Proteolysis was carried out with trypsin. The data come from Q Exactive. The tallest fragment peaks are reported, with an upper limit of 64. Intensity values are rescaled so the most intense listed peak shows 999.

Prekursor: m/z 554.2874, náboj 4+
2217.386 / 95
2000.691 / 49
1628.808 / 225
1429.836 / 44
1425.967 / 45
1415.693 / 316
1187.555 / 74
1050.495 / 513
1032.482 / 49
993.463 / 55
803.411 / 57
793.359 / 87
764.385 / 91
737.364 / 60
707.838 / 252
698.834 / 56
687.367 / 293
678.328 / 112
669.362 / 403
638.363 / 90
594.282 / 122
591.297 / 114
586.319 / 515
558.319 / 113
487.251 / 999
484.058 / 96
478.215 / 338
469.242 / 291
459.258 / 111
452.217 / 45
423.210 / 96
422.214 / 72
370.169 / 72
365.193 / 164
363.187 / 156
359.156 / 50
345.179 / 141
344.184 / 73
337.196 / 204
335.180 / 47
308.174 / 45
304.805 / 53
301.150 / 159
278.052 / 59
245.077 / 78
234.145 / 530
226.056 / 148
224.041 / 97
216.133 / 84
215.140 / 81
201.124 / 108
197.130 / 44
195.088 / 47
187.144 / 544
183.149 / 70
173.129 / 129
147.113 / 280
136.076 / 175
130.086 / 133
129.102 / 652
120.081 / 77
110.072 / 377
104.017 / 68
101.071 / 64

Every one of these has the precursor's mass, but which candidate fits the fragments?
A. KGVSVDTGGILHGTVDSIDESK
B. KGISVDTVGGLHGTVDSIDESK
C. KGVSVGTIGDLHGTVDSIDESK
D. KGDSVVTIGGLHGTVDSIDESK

D, KGDSVVTIGGLHGTVDSIDESK. b and y ions matched in the spectrum: 16 for A, 12 for B, 11 for C and 19 for D.

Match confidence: 99%
Labelled peaks: [(147.113, "y1 +K"), (234.145, "y2 +S"), (363.187, "y3 +E"), (478.215, "y4 +D"), (591.297, "y5 +I"), (678.328, "y6 +S"), (793.359, "y7 +D"), (993.463, "y9 +TV"), (1050.495, "y10 +G"), (1187.555, "y11 +H"), (594.282, "y11 2+"), (707.838, "y14 2+ +GGL"), (764.385, "y15 2+ +I"), (1628.808, "y16 +T"), (301.150, "b3 +KGD"), (487.251, "b5 +SV"), (586.319, "b6 +V"), (687.367, "b7 +T"), (344.184, "b7 2+"), (129.102, "y1-H2O"), (130.086, "y1-NH3"), (216.133, "y2-H2O"), (345.179, "y3-H2O"), (1032.482, "y10-H2O"), (698.834, "y14-H2O 2+"), (370.169, "b4-H2O"), (469.242, "b5-H2O"), (669.362, "b7-H2O"), (335.180, "b7-H2O 2+"), (803.411, "b17-H2O 2+"), (459.258, "a5"), (173.129, "int VT-CO"), (187.144, "int TI-CO"), (195.088, "int HG"), (197.130, "int TI-H2O"), (201.124, "int VT"), (215.140, "int TI"), (245.077, "int DE"), (308.174, "int GLH"), (359.156, "int GDSV"), (365.193, "int GGLH"), (110.072, "Imm-H")]